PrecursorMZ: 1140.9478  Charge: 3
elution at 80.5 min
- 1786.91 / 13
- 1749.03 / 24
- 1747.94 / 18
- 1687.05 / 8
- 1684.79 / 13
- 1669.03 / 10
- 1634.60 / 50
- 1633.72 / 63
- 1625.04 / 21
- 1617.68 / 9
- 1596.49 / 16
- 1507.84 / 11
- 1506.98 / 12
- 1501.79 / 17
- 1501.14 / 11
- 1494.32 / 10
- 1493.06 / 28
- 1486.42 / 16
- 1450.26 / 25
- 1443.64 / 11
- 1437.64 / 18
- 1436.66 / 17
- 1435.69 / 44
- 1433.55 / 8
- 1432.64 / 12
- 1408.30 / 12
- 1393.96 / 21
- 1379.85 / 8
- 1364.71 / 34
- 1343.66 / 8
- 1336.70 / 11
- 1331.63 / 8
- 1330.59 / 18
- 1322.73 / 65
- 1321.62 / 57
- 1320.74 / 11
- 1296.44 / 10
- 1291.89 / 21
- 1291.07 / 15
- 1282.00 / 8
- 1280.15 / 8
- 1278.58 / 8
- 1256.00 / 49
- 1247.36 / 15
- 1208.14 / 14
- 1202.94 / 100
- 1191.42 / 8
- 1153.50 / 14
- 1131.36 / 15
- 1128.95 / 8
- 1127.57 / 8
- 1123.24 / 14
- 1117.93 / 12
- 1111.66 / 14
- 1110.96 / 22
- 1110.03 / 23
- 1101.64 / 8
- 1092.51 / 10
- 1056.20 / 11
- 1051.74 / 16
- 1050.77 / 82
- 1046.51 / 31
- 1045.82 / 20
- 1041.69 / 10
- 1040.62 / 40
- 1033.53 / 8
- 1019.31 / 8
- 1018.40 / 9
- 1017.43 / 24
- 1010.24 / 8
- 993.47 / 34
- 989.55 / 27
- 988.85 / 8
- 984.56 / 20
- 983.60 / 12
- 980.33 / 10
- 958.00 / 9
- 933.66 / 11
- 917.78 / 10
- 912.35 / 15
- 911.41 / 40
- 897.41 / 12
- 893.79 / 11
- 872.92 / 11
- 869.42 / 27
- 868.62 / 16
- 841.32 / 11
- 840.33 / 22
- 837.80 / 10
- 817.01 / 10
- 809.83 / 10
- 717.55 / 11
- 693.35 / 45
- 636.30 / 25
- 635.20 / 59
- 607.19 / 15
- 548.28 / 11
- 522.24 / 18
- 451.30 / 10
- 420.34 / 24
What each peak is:
* 451.30 = y1 +K[TMTpro]
* 522.24 = y2 +A
* 636.30 = y3 +N
* 693.35 = y4 +G
* 840.33 = y5 +F
* 911.41 = y6 +A
* 1040.62 = y7 +E
* 1153.50 = y8 +L
* 1321.62 = y10 +PA
* 1435.69 = y11 +N
* 1747.94 = y14 +IQA
* 1432.64 = b11
* 837.80 = b13²⁺ +QI
* 1786.91 = b14 +I
* 893.79 = b14²⁺
* 958.00 = b15²⁺ +Q
* 993.47 = b16²⁺ +A
* 1050.77 = b17²⁺ +N
* 1256.00 = b21²⁺
* 1291.07 = b22²⁺ +A
* 1364.71 = b23²⁺ +F
* 1450.26 = b25²⁺ +GN
* 984.56 = b16-H2O²⁺
* 1282.00 = b22-H2O²⁺
* 841.32 = y5 M+1
* 912.35 = y6 M+1
* 1041.69 = y7 M+1
* 1433.55 = b11 M+1
* 1436.66 = y11 M+1
* 1749.03 = y14 M+1
Hits: {"DQSPGK[TMTpro]GTLEDQIIQANPALEAFGNAK[TMTpro]": "99%"}
Molecular formula: C137[13C]14H244N36[15N]4O49
Monoisotopic mass: 3419.8182 Da
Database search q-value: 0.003
From protein: Myosin-7 (MYH7, P12883)
Protein positions: 208-234
Protein's organism: Homo sapiens

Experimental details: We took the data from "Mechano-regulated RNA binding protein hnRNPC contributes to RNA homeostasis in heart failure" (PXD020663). Sample from Homo sapiens. The study asks how extracellular matrix remodelling in heart failure changes the RNA-binding protein hnRNPC, its localisation to the sarcomeric Z-disk, and alternative splicing. The proteomics part uses hnRNPC immunoprecipitation and TMT-labelled quantitative proteomics. Digestion: trypsin. The peptide ions were fragmented by CID; the mass spectrometer was Orbitrap Fusion Lumos. MS2 resolution: low (0.5 m/z tolerance).